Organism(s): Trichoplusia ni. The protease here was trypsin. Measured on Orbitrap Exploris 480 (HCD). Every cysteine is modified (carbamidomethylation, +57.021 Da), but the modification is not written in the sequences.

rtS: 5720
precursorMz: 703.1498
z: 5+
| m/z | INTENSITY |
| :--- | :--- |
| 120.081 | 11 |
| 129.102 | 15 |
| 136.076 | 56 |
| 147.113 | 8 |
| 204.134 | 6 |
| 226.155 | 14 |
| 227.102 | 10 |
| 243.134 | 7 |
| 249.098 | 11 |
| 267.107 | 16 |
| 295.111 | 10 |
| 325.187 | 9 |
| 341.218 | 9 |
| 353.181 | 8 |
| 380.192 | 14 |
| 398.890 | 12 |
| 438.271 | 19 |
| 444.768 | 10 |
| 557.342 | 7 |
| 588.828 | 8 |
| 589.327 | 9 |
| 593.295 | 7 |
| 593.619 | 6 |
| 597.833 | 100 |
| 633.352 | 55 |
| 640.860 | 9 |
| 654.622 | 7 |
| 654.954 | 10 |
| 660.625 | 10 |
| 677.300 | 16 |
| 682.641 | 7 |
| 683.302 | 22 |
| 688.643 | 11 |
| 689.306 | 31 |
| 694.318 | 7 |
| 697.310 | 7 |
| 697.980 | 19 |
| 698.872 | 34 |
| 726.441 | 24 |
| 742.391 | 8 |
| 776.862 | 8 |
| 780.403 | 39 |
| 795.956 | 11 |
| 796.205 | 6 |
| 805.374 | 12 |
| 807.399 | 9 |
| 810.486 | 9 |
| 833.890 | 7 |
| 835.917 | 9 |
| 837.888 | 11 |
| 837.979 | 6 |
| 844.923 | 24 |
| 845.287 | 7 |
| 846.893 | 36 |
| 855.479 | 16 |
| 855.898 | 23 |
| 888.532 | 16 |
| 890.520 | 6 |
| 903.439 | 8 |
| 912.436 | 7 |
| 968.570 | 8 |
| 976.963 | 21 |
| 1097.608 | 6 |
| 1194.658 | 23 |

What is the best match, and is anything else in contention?
EHIQEGIVTHTFCGTIEYMAPEILTRSGHGK
Confidence: almost certain
Other candidates: none

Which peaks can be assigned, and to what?
m/z 120.081: imm F
m/z 129.102: y(1)-18
m/z 136.076: imm Y
m/z 147.113: y(1)
m/z 204.134: y(2)
m/z 227.102: int PE
m/z 243.134: int IE
m/z 249.098: b(2)-18
m/z 267.107: b(2)
m/z 295.111: int YM
m/z 380.192: b(3)
m/z 398.890: y(11)^3
m/z 588.828: y(11)-18^2
m/z 589.327: y(11)-18^2 13C
m/z 597.833: y(11)^2
m/z 633.352: y(12)^2
m/z 694.318: b(6)
m/z 698.872: y(13)^2
m/z 742.391: y(7)
m/z 776.862: b(13)^2
m/z 780.403: y(14)^2
m/z 805.374: b(14)^2
m/z 807.399: b(7)
m/z 835.917: y(15)-18^2
m/z 844.923: y(15)^2
m/z 846.893: b(15)-18^2
m/z 855.479: y(8)
m/z 855.898: b(15)^2
m/z 903.439: b(16)-18^2
m/z 912.436: b(16)^2
m/z 968.570: y(9)
m/z 976.963: b(17)^2
m/z 1097.608: y(10)
m/z 1194.658: y(11)

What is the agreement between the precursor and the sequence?
Taking 703.1478 as the calculated m/z, the error equals +2.9 ppm.

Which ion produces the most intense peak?
At m/z 597.833 the ion is y(11)^2, which denotes the last 11 residues (PEILTRSGHGK), charge 2+.